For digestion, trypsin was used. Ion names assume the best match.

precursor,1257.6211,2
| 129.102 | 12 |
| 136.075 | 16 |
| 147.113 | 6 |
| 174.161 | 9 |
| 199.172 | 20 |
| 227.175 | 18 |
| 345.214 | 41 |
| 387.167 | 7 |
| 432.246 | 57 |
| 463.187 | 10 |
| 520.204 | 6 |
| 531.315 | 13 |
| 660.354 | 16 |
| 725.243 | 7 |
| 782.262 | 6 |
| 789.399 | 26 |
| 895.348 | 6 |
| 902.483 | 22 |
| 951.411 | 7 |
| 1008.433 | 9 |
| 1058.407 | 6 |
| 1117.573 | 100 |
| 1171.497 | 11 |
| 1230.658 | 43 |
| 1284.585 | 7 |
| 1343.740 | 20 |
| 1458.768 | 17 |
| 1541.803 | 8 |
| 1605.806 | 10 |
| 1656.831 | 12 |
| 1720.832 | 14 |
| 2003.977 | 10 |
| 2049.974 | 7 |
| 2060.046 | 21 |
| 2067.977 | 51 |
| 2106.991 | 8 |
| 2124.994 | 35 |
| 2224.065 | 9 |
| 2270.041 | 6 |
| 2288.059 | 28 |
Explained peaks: none
Best candidate: unidentified